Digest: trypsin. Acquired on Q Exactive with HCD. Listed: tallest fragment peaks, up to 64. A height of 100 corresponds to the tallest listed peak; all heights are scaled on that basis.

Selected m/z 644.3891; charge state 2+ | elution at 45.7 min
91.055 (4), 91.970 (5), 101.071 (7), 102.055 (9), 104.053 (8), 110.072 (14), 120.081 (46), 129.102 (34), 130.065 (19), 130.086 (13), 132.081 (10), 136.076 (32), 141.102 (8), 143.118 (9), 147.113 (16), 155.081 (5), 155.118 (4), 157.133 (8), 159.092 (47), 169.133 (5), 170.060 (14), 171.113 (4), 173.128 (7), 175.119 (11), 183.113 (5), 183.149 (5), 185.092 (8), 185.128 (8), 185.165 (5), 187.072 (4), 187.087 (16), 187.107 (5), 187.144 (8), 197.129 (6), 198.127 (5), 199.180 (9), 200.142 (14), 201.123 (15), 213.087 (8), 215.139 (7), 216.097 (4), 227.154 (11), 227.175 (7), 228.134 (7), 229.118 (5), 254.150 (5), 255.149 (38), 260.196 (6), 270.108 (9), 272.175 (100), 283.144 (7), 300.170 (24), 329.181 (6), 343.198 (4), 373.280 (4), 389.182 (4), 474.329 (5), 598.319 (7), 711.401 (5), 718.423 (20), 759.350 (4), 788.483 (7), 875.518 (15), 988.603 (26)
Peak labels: y1 (147.113) | y2 (260.196) | y3 (373.280) | y4 (474.329) | y7 (788.483) | y8 (875.518) | y9 (988.603) | b2 (300.170) | y1-H2O (129.102) | y1-NH3 (130.086) | a2 (272.175) | int LNT (329.181) | imm(W) (159.092)
Suggested sequence: WILSSLNTLIK [99%]
PTMs: none | Chemical formula: C61H102N14O16 | Monoisotopic mass: 1286.7598 Da | Precursor mass error: +3.0 ppm | Intensity explained: 38% | Backbone bonds with an ion: 7 of 10 | Observed mass: 1286.764 Da